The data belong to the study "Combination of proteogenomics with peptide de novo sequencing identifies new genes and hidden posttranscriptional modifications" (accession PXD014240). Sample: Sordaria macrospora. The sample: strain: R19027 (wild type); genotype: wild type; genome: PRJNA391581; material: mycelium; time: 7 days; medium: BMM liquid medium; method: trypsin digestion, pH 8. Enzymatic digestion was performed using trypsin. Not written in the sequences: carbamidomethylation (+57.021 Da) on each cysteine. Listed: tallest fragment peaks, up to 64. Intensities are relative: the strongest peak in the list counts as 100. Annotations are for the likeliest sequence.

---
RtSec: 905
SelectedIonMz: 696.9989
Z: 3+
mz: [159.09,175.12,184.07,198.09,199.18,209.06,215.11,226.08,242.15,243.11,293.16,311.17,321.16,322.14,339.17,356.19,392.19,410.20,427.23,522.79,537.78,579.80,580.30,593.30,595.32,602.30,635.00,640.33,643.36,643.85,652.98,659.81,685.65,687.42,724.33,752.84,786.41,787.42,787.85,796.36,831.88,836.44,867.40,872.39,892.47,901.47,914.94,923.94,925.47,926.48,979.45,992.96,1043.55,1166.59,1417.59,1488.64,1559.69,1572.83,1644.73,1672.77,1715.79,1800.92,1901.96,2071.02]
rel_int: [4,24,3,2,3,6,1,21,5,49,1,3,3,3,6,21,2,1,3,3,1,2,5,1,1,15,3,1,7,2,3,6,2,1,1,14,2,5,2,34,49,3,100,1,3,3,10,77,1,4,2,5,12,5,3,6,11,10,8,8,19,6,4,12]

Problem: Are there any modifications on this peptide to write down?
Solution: No modification to report.

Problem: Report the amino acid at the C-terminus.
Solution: Arginine, symbol R.

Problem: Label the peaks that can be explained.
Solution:
175.12	y1
687.42	y5
537.78	y8²⁺
602.30	y9²⁺
659.81	y10²⁺
724.33	y11²⁺
752.84	y12²⁺
796.36	y13²⁺
831.88	y14²⁺
867.40	y15²⁺
923.94	y16²⁺
243.11	b2
356.19	b3
427.23	b4
593.30	y9-H2O²⁺
787.85	y13-NH3²⁺
1644.73	y14-H2O
1715.79	y15-H2O
914.94	y16-H2O²⁺
979.45	y17-NH3²⁺
226.08	b2-NH3
339.17	b3-NH3
410.20	b4-NH3
215.11	a2
242.15	int QL

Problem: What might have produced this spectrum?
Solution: NQLAASGEDEEEEKRLDR
Estimated confidence: very high

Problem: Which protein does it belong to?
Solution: Peptidase S59 domain-containing protein (SMACR_03414, A0A8S8ZGR2), residues 1751 to 1768.

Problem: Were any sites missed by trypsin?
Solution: 2 missed, following K14 and R15.

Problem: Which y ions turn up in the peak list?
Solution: y1, y5, y8, y9, y10, y11, y12, y13, y14, y15 and y16.